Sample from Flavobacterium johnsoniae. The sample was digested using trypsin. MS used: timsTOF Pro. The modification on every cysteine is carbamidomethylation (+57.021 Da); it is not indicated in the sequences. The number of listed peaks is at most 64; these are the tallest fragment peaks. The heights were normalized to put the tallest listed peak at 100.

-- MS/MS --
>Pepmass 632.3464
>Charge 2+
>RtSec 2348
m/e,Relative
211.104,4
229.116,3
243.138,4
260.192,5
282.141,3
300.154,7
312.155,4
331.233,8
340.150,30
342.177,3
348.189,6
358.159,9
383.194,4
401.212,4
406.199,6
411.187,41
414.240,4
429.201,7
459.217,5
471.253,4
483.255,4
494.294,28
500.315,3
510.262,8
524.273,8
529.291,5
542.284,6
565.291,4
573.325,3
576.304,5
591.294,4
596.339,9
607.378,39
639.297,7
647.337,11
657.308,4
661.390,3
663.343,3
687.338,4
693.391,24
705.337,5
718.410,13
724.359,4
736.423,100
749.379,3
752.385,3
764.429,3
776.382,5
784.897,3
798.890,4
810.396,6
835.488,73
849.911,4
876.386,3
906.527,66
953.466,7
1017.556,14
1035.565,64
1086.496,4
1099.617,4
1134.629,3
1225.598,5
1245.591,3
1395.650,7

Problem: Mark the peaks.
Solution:
260.192,y2 +LK
331.233,y3 +A
494.294,y4 +Y
607.378,y5 +L
736.423,y6 +E
835.488,y7 +V
906.527,y8 +A
1035.565,y9 +E
1134.629,y10 +V
229.116,b2 +EV
358.159,b3 +E
429.201,b4 +A
657.308,b6 +VE
718.410,y6-18
1017.556,y9-18
211.104,b2-18
340.150,b3-18
411.187,b4-18
510.262,b5-18
639.297,b6-18
752.385,b7-18
282.141,internal VEA-18
300.154,internal VEA
348.189,internal LYA

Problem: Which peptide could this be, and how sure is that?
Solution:
1. EVEAVELYALK, confident

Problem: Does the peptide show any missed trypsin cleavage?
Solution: None were missed.